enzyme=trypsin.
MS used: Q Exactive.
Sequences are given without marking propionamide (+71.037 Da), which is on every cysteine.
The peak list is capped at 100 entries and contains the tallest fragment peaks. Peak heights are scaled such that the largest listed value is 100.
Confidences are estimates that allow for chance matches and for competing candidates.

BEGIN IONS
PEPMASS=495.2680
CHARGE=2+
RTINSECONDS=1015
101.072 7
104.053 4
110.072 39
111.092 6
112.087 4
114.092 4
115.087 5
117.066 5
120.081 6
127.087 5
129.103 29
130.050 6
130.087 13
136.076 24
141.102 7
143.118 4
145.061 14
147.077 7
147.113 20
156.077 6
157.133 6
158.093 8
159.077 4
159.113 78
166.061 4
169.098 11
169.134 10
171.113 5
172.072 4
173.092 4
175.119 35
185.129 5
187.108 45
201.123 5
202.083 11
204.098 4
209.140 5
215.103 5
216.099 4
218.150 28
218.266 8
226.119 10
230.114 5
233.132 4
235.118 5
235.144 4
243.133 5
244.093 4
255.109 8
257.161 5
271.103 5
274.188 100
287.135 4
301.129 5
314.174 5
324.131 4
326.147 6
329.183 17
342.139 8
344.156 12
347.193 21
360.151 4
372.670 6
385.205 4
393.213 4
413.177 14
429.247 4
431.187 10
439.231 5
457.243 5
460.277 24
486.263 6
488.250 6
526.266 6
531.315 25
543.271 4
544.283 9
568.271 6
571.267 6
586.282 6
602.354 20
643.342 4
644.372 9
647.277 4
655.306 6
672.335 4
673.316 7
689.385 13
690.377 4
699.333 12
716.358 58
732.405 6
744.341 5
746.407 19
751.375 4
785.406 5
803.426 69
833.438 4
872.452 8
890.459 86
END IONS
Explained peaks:
  147.11 y1 +K
  218.15 y2 +A
  347.19 y3 +E
  460.28 y4 +L
  531.32 y5 +A
  602.35 y6 +A
  689.39 y7 +S
  746.41 y8 +G
  803.43 y9 +G
  890.46 y10 +S
  187.11 b2 +VS
  643.34 b8
  129.10 y1-18
  130.09 y1-17
  201.12 y2-17
  329.18 y3-18
  393.21 y9-18(2+)
  872.45 y10-18
  169.10 b2-18
  226.12 b3-18
  159.11 a2
  486.26 precursor-18(2+)
  117.07 internal-SG-28
  145.06 internal-SG
  157.13 internal-AL-28
  159.08 internal-SA
  185.13 internal-AL
  202.08 internal-SGG
  216.10 internal-GSA
  230.11 internal-SAA
  243.13 internal-LE
  287.14 internal-GSAA
  314.17 internal-ALE
Candidates: {"VSGGSAALEAK": "99%"}
Formula: C41H72N12O16 | Precursor error: +2.5 ppm | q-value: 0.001